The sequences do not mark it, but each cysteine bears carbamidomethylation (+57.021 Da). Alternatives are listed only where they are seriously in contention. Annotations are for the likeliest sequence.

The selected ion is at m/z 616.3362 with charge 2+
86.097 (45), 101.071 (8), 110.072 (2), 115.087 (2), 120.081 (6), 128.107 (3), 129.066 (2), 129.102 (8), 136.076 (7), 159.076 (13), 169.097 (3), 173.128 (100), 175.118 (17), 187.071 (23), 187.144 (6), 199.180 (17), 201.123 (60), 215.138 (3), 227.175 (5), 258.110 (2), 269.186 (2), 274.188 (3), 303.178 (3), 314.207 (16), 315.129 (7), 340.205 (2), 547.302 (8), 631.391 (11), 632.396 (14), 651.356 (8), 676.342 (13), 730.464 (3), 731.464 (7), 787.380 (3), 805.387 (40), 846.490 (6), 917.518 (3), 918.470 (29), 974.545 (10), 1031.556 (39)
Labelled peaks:
175.12  y1
303.18  y2
547.30  y4
676.34  y5
805.39  y6
918.47  y7
1031.56  y8
201.12  b2
314.21  b3
787.38  y6-18
173.13  a2
199.18  int LI-28
227.18  int LI
86.10  imm L/I
101.07  imm Q
Candidates:
1) TVLIQ(+0.98)EMIQR (prob. 0.99)
Modified residues: deamidation on Q5; Theoretical neutral mass: 1230.6642 Da; Cleavages seen: 7 of 9; Measured neutral mass: 1230.658 Da; Order taken from the database: T1-V2, M7-I8

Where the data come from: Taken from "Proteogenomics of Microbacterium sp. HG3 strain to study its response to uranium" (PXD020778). organism=Microbacterium sp. Sample conditions: strain: HG3. Enzyme used for proteolysis: trypsin. MS instrument: Q Exactive HF.